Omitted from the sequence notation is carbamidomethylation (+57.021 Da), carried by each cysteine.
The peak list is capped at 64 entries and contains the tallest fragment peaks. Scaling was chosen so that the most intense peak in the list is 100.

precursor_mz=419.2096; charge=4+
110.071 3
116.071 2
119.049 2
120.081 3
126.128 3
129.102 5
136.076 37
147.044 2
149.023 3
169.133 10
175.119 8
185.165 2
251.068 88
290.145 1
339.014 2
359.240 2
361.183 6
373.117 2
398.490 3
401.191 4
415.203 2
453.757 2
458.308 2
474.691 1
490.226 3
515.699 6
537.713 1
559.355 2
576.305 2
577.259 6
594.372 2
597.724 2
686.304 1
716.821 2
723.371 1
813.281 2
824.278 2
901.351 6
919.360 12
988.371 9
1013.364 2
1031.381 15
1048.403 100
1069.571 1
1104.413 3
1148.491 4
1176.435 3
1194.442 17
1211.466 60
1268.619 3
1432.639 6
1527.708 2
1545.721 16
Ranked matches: unknown
Neutral mass: 1672.809 Da

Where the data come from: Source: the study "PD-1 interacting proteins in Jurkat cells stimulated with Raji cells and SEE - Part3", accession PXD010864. In terms of species, the sample is from Homo sapiens. Affinity purification-mass spectrometry of Twin-Strep-tagged PD-1 expressed in Jurkat T cells to define the PD-1 interactome after contact with Raji B cells, with or without PD-L1 and the superantigen SEE. Cells were lysed before or 2 and 5 min after contact, with untagged PD-1 Jurkat cells as specificity controls, in three biological replicates. The runs here are peak lists from data-dependent runs used for spectral library building. Experimental condition: strain: Jurkat T cells with Raji B cells; material: cell lysate; extract: Strep-Tactin affinity purification of PD-1 complexes. The protease used was trypsin. Run on Orbitrap Fusion Lumos. The software merged each recognised isotope cluster into one peak at charge 1.